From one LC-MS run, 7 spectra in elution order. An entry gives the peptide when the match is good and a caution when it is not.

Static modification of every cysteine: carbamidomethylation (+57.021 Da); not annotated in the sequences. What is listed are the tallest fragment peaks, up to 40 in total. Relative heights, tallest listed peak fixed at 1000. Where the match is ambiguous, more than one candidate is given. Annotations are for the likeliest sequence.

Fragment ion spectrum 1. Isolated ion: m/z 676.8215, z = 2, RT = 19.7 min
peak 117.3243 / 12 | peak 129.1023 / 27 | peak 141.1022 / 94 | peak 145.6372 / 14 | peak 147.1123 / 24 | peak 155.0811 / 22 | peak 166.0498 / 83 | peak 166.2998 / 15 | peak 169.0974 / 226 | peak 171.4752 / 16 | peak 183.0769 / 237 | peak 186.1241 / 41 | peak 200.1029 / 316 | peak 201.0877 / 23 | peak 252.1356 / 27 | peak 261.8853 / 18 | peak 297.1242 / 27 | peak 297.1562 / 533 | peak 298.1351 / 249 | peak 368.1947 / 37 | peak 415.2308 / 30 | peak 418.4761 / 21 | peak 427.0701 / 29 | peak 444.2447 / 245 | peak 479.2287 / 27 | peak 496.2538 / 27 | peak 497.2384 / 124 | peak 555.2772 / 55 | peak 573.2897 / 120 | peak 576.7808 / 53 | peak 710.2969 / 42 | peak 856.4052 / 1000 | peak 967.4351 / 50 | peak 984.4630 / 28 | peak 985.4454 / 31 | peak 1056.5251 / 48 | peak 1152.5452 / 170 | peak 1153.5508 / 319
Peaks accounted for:
  147.11 y1 +K
  444.24 y4 +PAE
  573.29 y5 +E
  856.41 y8 +PAD
  984.46 y9 +Q
  1152.55 y11 +PA
  576.78 y11^2
  200.10 b2 +AQ
  297.16 b3 +P
  368.19 b4 +A
  496.25 b5 +Q
  129.10 y1-H2O
  555.28 y5-H2O
  967.44 y9-NH3
  183.08 b2-NH3
  479.23 b5-NH3
  141.10 int. PA-CO
  169.10 int. PA
  201.09 int. AE
  1153.55 y11 M+1
ID: AQPAQPADEPAEK with an M+1 precursor
Reliability: 70%
Lower-ranked matches: AQPAQ[Deamidated]PADEPAEK (prob. 10%); AQ[Deamidated]PAQPADEPAEK (prob. 5%)
Protein: Proteasome subunit alpha type-1 (PSMA1, P25786)

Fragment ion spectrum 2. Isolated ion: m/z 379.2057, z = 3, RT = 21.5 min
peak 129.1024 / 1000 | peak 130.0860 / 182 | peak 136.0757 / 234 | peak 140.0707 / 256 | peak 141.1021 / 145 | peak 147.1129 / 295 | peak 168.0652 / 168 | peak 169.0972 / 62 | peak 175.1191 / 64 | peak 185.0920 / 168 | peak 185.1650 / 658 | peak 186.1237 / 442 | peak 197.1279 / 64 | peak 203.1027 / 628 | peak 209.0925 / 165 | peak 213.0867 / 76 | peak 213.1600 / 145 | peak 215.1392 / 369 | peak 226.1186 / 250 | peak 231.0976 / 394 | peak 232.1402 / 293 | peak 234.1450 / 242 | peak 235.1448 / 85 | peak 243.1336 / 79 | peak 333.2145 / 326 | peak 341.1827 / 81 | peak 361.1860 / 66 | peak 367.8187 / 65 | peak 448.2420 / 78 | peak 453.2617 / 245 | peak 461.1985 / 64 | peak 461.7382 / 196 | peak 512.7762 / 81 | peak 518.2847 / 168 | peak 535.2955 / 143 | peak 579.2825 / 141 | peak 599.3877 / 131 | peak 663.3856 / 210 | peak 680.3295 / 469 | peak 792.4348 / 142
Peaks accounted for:
  147.11 y1 +K
  234.15 y2 +S
  333.21 y3 +V
  448.24 y4 +D
  579.28 y5 +M
  680.33 y6 +T
  213.16 b2 +VL
  129.10 y1-H2O
  130.09 y1-NH3
  185.17 a2
ID: VLN[Deamidated]KTMDVSK
Reliability: 95%
Mods: deamidation on N3 | Matched intensity: 39% | Protein: Proteasome subunit alpha type-4 (PSMA4, P25789)

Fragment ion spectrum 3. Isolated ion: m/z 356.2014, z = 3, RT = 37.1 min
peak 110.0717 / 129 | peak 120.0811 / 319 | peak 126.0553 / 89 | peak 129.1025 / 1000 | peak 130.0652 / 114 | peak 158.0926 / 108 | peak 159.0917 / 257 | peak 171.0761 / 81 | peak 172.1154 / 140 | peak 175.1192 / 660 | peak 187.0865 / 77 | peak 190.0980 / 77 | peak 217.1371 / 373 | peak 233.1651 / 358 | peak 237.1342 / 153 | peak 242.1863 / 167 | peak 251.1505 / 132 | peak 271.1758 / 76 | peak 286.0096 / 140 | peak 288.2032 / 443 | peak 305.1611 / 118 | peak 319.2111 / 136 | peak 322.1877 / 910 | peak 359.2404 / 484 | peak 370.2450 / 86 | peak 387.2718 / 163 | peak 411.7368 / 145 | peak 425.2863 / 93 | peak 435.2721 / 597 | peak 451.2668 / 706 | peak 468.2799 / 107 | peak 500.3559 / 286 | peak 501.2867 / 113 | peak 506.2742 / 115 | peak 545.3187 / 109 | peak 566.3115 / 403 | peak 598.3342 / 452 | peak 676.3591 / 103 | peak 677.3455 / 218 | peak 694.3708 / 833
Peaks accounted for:
  175.12 y1 +R
  322.19 y2 +F
  435.27 y3 +L
  566.31 y4 +M
  694.37 y5 +Q
  411.74 y6^2 +K
  468.28 y7^2 +L
  501.29 b4
  158.09 y1-NH3
  305.16 y2-NH3
  677.35 y5-NH3
  217.14 a2
  242.19 int. LK
  370.25 int. LKQ
  120.08 imm. F
ID: MLKQMLFR
Reliability: 99%
Mods: none | Matched intensity: 47% | Protein: Proteasome subunit beta type-7 (PSMB7, Q99436)

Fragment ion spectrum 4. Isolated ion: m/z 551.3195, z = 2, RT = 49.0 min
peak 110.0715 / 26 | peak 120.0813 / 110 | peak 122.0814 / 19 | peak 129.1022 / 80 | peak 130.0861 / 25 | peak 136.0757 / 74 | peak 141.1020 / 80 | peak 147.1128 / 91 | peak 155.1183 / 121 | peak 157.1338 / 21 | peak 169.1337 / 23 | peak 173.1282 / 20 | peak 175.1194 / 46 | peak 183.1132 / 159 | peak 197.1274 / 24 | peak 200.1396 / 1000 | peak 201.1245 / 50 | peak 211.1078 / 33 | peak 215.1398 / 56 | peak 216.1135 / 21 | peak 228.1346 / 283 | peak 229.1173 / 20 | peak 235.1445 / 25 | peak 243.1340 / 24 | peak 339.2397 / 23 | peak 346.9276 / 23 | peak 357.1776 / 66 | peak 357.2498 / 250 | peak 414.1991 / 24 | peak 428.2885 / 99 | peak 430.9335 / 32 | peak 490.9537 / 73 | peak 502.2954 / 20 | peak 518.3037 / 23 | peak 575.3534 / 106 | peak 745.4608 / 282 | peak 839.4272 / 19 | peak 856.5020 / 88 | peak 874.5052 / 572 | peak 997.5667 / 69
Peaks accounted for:
  147.11 y1 +K
  357.25 y3 +PL
  428.29 y4 +A
  575.35 y5 +F
  745.46 y7 +GL
  874.51 y8 +Q[Deamidated]
  228.13 b2 +NI
  357.18 b3 +Q[Deamidated]
  414.20 b4 +G
  129.10 y1-H2O
  130.09 y1-NH3
  339.24 y3-H2O
  211.11 b2-NH3
  200.14 a2
  215.14 int. IQ[Deamidated]-CO
  243.13 int. IQ[Deamidated]
  120.08 imm. F
ID: NIQ[Deamidated]GLFAPLK
Reliability: 99%
Mods: deamidation on Q3 | Matched intensity: 74% | Protein: Proteasome maturation protein (POMP, Q9Y244)

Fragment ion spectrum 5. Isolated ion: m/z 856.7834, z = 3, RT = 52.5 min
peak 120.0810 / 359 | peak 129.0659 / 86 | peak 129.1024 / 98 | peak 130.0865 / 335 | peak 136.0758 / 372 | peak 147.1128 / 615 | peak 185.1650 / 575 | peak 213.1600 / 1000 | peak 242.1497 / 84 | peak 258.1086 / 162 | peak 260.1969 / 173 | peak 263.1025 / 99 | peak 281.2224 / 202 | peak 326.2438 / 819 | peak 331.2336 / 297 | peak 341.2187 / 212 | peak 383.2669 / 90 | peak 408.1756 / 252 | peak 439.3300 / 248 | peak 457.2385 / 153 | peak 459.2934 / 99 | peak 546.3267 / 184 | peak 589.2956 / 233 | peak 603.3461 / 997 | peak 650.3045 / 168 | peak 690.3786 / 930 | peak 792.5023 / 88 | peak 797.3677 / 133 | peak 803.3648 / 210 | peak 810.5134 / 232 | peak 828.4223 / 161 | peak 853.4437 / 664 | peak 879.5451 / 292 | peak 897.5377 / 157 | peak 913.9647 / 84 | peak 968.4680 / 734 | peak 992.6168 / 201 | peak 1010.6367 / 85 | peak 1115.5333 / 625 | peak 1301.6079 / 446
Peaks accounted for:
  147.11 y1 +K
  260.20 y2 +I
  331.23 y3 +A
  459.29 y4 +Q
  546.33 y5 +S
  603.35 y6 +G
  690.38 y7 +S
  853.44 y8 +Y
  968.47 y9 +D
  1115.53 y10 +F
  1301.61 y12 +GE
  213.16 b2 +VL
  326.24 b3 +I
  439.33 b4 +L
  810.51 b9
  897.54 b10 +S
  1010.64 b11 +I
  129.10 y1-H2O
  130.09 y1-NH3
  792.50 b9-H2O
  992.62 b11-H2O
  185.17 a2
  129.07 int. AG
  258.11 int. AGE
  263.10 int. FD
  120.08 imm. F
  136.08 imm. Y
ID: VLILGSGGLSIGQAGEFDYSGSQAIK with an M+1 precursor
Reliability: 90%
Mods: none | Matched intensity: 82% | Protein: Multifunctional protein CAD (CAD, P27708)

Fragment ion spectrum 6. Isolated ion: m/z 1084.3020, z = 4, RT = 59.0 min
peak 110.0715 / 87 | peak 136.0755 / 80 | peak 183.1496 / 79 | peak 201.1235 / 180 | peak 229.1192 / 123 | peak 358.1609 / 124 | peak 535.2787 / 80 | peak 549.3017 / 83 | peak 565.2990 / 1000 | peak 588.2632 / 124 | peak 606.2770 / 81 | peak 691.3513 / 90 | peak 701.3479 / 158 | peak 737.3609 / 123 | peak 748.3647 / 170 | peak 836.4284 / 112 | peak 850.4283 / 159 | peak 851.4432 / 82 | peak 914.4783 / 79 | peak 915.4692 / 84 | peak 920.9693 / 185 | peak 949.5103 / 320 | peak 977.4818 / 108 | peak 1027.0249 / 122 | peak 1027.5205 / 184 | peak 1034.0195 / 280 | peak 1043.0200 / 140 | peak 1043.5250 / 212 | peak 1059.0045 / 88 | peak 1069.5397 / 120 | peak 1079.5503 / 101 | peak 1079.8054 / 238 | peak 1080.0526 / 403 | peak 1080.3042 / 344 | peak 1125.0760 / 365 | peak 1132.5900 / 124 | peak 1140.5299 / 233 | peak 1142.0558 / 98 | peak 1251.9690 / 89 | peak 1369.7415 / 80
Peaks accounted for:
  565.30 y5
  850.43 y8 +GLD
  920.97 y17^2
  1027.02 y19^2 +PD
  1125.08 y21^2 +PV
  1027.52 y37^4
  1043.02 b18^2
  549.30 b5-H2O
  914.48 b8-H2O
  915.47 b8-NH3
  1369.74 b12-H2O
  977.48 b17-H2O^2
  1034.02 b18-H2O^2
  1132.59 b20-NH3^2
  1079.55 precursor-H2O^4
  1079.81 precursor-NH3^4
  201.12 int. DL-CO
  229.12 int. DL
  110.07 imm. H
  136.08 imm. Y
  1043.53 b18^2 M+1
  1080.05 precursor-NH3^4 M+1
  1080.30 precursor-NH3^4 M+2
ID: EPILNIHDLTQIHSDMNLPVPDPILLTNSHDGLDGPTYK with an M+1 precursor
Reliability: 60%

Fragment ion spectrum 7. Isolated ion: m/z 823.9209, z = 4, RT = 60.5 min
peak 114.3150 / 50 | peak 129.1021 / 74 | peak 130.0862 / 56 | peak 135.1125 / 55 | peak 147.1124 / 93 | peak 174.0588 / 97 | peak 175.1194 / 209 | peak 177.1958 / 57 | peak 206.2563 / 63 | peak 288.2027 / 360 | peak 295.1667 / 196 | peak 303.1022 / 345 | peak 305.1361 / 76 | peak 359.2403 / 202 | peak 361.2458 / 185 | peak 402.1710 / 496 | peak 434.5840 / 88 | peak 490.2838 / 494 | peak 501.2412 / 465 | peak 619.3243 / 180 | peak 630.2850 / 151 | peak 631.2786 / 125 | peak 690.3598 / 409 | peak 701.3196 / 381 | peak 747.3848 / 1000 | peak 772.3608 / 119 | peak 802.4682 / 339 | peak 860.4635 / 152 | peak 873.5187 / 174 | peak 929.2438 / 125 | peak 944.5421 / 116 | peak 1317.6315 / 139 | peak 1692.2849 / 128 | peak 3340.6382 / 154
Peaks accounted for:
  175.12 y1 +R
  288.20 y2 +L
  359.24 y3 +A
  490.28 y4 +M
  619.32 y5 +E
  690.36 y6 +A
  747.38 y7 +G
  860.46 y8 +I
ID: EAPADMGAHQGVAVLGIALIAMGEEIGAEMALR with an M+1 precursor
Reliability: 90%
Mods: none | Matched intensity: 41% | Protein: 26S proteasome non-ATPase regulatory subunit 2 (PSMD2, Q13200)

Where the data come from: Source species: Homo sapiens. Digest: trypsin. Spectra were acquired by HCD fragmentation.